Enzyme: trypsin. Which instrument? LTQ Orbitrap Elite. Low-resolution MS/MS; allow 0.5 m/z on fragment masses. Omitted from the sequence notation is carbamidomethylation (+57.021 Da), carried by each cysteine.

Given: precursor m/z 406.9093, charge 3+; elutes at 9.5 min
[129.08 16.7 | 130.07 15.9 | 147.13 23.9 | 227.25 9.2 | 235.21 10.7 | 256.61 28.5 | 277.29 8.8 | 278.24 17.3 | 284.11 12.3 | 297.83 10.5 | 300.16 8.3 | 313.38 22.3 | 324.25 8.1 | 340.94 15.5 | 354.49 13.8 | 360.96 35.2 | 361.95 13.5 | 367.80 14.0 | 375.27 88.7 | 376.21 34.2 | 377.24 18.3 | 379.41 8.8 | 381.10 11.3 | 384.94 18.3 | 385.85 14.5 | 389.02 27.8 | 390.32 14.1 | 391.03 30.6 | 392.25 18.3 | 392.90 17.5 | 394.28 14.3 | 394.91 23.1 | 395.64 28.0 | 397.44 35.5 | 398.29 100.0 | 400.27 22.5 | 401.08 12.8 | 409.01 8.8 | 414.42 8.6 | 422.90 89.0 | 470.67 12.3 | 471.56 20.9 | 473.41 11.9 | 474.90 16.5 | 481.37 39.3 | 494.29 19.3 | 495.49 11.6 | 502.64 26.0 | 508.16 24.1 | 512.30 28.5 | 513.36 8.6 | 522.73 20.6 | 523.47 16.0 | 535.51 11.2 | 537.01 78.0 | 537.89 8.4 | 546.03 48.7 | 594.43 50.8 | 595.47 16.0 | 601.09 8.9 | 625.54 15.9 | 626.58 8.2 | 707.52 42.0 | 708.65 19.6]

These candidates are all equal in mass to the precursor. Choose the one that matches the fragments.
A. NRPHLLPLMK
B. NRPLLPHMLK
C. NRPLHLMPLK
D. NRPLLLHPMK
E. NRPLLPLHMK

Option D. Matched ions (b and y): 9 for A, 11 for B, 6 for C, 17 for D and 11 for E.

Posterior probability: 0.99
Identified fragments: 147.13 [y1] | 278.24 [y2] | 297.83 [b5^2+] | 313.38 [y5^2+] | 354.49 [b6^2+] | 375.27 [y3] | 422.90 [b7^2+] | 471.56 [b8^2+] | 474.90 [y8^2+] | 481.37 [b4] | 494.29 [y4-H2O] | 512.30 [y4] | 513.36 [y4 isotope] | 537.01 [b9^2+] | 594.43 [b5] | 595.47 [b5 isotope] | 707.52 [b6] | 708.65 [b6 isotope]